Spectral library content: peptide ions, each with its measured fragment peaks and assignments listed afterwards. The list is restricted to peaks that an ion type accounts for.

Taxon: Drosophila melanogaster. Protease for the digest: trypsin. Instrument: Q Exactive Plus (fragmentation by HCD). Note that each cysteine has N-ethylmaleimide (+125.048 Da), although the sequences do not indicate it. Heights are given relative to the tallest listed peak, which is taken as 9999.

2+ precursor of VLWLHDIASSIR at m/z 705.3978
110.072;3033 "imm H"
159.092;8402 "imm W"
175.119;2076 "y1"
185.165;3137 "a2"
201.124;786 "SI internal"
213.160;2536 "b2"
229.118;630 "DI internal"
272.175;1260 "LW-CO internal"
300.171;1182 "LW internal"
399.239;4939 "b3"
437.229;699 "WLH internal"
449.741;6396 "y8 2+"
462.268;884 "y4"
506.283;2553 "y9 2+"
512.323;906 "b4"
533.304;1710 "y5"
590.810;758 "y10-NH3 2+"
599.323;6778 "y10 2+"
646.388;2492 "y6"
655.863;1599 "y11 2+"
761.415;5060 "y7"
764.412;956 "b6"
898.474;9999 "y8"
1011.557;3419 "y9"
1197.638;2063 "y10"
Assignment confidence: very high

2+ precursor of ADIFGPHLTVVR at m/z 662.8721
110.072;5988 "imm H"
120.081;7697 "imm F"
173.129;3099 "TV-CO internal"
175.119;9532 "y1"
187.144;4088 "LT-CO internal"
201.124;3478 "TV internal"
215.139;2974 "LT internal"
274.187;1849 "y2"
300.155;5512 "b3"
411.254;3544 "y7 2+"
439.764;7674 "y8 2+"
474.302;2053 "y4"
513.299;9999 "y9 2+"
569.840;6541 "y10 2+"
587.388;2329 "y5"
821.498;6723 "y7"
878.521;9515 "y8"
1025.591;3709 "y9"
Assignment confidence: very high

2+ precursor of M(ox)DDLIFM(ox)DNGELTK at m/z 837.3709
120.081;985 "imm F"
129.103;2026 "y1-H2O"
147.113;1090 "y1"
187.145;1078 "LT-CO internal"
197.129;809 "LT-H2O internal"
215.139;869 "LT internal"
248.161;1183 "y2"
263.070;3668 "b2"
314.098;840 "b3-CH4SO"
361.245;894 "y3"
378.097;9999 "b3"
427.183;839 "b4-CH4SO"
463.186;2538 "a4"
491.181;7161 "b4"
576.269;1130 "a5"
604.267;1614 "b5"
661.353;1225 "y6"
776.380;1944 "y7"
859.414;1131 "y8-CH4SO"
923.413;3120 "y8"
1006.482;4208 "y9-CH4SO"
1070.482;9846 "y9"
1119.564;1961 "y10-CH4SO"
1183.566;3804 "y10"
1296.651;889 "y11"
Assignment confidence: very high